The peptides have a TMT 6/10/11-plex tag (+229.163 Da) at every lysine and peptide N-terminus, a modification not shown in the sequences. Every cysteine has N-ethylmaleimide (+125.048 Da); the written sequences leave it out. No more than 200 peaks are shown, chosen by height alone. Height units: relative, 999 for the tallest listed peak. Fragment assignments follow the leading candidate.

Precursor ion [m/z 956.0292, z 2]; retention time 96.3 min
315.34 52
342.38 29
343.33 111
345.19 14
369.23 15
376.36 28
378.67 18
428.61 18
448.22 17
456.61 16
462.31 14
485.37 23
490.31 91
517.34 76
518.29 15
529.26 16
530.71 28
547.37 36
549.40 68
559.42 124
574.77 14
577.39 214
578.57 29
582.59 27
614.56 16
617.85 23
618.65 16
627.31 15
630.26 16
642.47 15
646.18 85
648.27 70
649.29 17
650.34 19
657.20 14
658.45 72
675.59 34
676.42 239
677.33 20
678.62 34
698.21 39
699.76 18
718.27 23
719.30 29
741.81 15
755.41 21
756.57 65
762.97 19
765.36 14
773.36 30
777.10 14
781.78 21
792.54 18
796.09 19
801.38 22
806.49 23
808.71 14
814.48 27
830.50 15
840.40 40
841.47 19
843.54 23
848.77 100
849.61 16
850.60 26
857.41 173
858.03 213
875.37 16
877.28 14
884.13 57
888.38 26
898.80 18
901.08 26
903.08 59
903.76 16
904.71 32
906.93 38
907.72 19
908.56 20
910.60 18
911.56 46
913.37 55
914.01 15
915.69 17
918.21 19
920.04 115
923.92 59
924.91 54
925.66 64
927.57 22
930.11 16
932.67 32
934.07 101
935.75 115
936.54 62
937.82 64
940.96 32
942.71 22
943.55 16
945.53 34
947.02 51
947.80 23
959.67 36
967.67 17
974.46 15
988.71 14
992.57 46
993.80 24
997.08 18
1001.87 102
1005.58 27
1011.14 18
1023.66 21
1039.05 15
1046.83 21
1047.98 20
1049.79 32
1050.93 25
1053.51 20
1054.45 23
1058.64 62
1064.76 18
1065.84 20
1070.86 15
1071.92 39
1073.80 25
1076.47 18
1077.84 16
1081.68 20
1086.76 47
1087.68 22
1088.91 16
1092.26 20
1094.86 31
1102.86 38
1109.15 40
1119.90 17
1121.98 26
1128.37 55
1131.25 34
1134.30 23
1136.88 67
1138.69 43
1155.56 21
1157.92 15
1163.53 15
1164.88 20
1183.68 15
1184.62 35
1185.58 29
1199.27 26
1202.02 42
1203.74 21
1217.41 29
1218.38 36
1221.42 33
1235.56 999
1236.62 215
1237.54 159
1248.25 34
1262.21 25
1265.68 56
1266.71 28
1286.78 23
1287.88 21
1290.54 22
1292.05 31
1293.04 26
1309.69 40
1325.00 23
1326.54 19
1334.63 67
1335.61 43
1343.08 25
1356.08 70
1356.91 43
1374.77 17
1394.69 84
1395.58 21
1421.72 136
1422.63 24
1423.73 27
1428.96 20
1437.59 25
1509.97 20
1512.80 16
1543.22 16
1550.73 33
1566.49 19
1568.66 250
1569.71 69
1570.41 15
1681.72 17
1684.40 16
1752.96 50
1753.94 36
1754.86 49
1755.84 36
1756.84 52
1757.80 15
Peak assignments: {"315.34": "a1", "343.33": "b1", "490.31": "b2", "517.34": "y4", "518.29": "y4+i", "549.40": "a3", "559.42": "b3-H2O", "577.39": "b3", "578.57": "b3+i", "646.18": "y5", "658.45": "b4-H2O", "676.42": "b4", "677.33": "b4+i", "755.41": "b5-H2O", "888.38": "y7", "908.56": "a6", "936.54": "b6", "1005.58": "b7-H2O", "1023.66": "b7", "1235.56": "y10", "1236.62": "y10+i", "1265.68": "b9", "1266.71": "b9+i", "1334.63": "y11", "1335.61": "y11+i", "1394.69": "b10", "1395.58": "b10+i", "1421.72": "y12", "1422.63": "y12+i", "1550.73": "y13-H2O", "1568.66": "y13", "1569.71": "y13+i"}
Proposed sequence: IFSVPYSLEELQTR
Match probability: 99%
Mods: only the fixed ones | Molecular formula: C85[13C]4H140N19[15N]O26 | Error: +4.5 ppm | Intensity explained: 39% | Bond coverage: 8 of 13 | From protein: UDP-glucuronosyltransferase (Ugt1a6b, K9J7B2) | Location: 77-90 | Organism: Mus musculus | Neutral mass: 1910.044 Da | Order not fixed by the main ion series: P5-Y6, L8-E9, L11-R14

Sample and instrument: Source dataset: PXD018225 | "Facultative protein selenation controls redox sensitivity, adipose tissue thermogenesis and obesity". This sample is of Mus musculus origin. The proteins had been digested by trypsin. These are CID spectra acquired on LTQ Orbitrap Velos. The fragment scans are low resolution (about ±0.5 m/z).